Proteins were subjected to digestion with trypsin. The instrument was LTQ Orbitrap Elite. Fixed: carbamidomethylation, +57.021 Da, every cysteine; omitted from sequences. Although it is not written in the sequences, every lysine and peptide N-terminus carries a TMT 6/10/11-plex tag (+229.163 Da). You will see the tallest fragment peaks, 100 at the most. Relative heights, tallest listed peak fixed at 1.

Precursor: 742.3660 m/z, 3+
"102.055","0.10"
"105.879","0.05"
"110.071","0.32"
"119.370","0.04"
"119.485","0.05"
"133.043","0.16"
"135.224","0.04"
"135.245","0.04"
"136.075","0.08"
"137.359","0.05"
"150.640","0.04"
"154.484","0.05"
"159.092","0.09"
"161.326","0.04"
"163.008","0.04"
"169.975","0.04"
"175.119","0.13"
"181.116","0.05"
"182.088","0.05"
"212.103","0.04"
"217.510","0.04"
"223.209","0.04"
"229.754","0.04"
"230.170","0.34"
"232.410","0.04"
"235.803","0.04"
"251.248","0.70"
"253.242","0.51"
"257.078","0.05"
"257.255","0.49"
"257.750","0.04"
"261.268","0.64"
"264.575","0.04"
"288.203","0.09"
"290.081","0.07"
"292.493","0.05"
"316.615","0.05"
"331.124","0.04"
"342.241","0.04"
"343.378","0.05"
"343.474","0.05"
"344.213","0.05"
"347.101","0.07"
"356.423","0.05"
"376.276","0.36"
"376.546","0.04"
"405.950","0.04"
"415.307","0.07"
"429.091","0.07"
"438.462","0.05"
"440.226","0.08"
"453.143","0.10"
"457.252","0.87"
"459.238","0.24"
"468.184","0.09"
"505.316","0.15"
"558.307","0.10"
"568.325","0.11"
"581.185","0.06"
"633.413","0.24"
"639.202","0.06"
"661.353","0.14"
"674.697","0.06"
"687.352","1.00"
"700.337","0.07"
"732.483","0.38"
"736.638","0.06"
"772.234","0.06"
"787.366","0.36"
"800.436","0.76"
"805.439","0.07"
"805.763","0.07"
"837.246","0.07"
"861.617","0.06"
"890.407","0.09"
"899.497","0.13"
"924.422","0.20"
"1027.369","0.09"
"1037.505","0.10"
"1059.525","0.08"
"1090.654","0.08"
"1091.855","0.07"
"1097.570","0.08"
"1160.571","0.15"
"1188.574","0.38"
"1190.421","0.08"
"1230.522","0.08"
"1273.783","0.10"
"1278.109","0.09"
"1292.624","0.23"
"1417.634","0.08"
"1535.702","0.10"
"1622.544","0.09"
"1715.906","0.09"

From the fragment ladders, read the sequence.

Given a precursor m/z of 742.3660 and a charge of 3+, the neutral mass equals 2224.076 Da.

y ions, from the C-terminus, starting at water plus a proton (19.018):
y1 175.119: +156.101 = R
y ion 457.252: +282.133 = unidentified residues
y ion 700.337: +243.085 = a gap that fits D + Q, or E + N, or G + W (order open)
y ion 787.366: +87.029 = S
y ion 924.422: +137.056 = H
y ion 1037.505: +113.083 = L/I
The whole peptide (MH+) lies 1187.58 above the last y ion, matching unidentified residues

b ions, from the N-terminus, starting at a proton (1.007):
b1 344.213: +343.206 = N with the terminal +229.16
b2 459.238: +115.025 = D
b3 558.307: +99.069 = V
b4 687.352: +129.045 = E
b5 800.436: +113.084 = L/I
b6 899.497: +99.061 = V
b7 1059.525: +160.028 = C(+57.02)
b8 1188.574: +129.049 = E

From these steps alone: NDVELVCELHS{243.085}{282.133}R. Any L could be I.

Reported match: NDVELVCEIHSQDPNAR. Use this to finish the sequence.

243.085 Da is QD, whose residues add up to 243.086.
282.133 Da is PNA, whose residues add up to 282.133.
The peptide's calculated mass is 2224.075 Da.

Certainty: 0.99
Interpreted peaks: [(102.055, "immonium E"), (110.071, "immonium H"), (133.043, "immonium C(cam)"), (175.119, "y1"), (230.170, "cleaved tag"), (331.124, "internal-SQD"), (344.213, "b1"), (440.226, "y4-NH3"), (457.252, "y4"), (459.238, "b2"), (468.184, "internal-HSQD"), (558.307, "b3"), (687.352, "b4"), (700.337, "y6"), (787.366, "y7"), (800.436, "b5"), (899.497, "b6"), (924.422, "y8"), (1037.505, "y9"), (1059.525, "b7"), (1188.574, "b8")]